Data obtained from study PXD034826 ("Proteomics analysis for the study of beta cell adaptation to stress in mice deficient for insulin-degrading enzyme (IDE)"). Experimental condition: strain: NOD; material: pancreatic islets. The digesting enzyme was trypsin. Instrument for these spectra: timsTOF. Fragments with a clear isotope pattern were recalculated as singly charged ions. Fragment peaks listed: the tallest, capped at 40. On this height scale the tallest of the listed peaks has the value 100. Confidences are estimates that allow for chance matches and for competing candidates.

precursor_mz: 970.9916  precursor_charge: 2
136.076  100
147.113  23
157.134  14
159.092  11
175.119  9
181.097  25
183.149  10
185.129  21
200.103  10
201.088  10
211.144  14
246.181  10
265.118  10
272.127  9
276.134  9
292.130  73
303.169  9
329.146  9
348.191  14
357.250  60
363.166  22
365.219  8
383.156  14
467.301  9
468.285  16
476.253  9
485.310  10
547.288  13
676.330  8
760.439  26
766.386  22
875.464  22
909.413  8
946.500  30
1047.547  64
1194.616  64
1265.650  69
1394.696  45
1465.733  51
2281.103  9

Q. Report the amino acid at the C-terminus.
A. Lysine, symbol K.

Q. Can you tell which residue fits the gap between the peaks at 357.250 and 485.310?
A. gap=128.060; residue=glutamine (Q); residue mass=128.059

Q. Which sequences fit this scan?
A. ALYQAEAFTADFQQPLK
Confidence: 99%

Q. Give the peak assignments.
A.
147.113,y(1)+
357.250,y(3)+
485.310,y(4)+
760.439,y(6)+
875.464,y(7)+
946.500,y(8)+
1047.547,y(9)+
1194.616,y(10)+
1265.650,y(11)+
1394.696,y(12)+
1465.733,y(13)+
185.129,b(2)+
348.191,b(3)+
476.253,b(4)+
547.288,b(5)+
676.330,b(6)+
467.301,y(4)-H2O+
468.285,y(4)-NH3+
157.134,a(2)+
183.149,int PL-CO
200.103,int QA
201.088,int AE
211.144,int PL
276.134,int FQ
292.130,int YQ
329.146,int QAE
363.166,int YQA
136.076,imm(Y)

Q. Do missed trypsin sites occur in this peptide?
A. There are none.

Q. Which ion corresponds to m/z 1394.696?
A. m/z 1394.696 is assigned as y(12)+, that is, the last 12 residues (EAFTADFQQPLK), charge 1+.

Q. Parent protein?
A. Serine protease inhibitor A3G (Serpina3g, Q5I2A0), residues 147 to 163.

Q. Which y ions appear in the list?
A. y1, y3, y4, y6, y7, y8, y9, y10, y11, y12 and y13.